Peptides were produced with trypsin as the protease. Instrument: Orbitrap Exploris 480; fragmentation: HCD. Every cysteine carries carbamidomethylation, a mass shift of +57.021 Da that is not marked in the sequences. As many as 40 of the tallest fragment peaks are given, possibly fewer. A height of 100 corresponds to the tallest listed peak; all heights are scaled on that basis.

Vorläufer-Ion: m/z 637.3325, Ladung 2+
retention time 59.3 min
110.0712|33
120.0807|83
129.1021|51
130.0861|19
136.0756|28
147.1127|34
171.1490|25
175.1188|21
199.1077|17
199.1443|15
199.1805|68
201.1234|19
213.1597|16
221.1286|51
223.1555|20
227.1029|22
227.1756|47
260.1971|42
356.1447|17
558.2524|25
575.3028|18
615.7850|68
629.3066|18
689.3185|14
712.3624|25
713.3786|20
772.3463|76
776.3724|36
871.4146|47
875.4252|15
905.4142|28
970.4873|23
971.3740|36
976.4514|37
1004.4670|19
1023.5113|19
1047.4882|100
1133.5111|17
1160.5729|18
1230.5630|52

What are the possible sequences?
ILAAEFYYQR
Match probability: 99%
Competing matches: none in contention

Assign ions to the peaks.
* 120.0807 = imm(F)
* 136.0756 = imm(Y)
* 175.1188 = y_1
* 199.1805 = a_2
* 227.1756 = b_2
* 629.3066 = y_4
* 776.3724 = y_5
* 905.4142 = y_6
* 976.4514 = y_7
* 1047.4882 = y_8
* 1160.5729 = y_9
Probable co-eluting peptide: NKGEEVDVVVTFPEEYHAEDLK, charge 4, m/z 637.56; its peaks: y_1 147.1127, y_2 260.1971, b_5 558.2524, y_5 575.3028, y_6 712.3624, b_7 772.3463, b_8 871.4146, y_7 875.4252, b_9 970.4873, y_8 1004.4670, y_9 1133.5111, y_10 1230.5630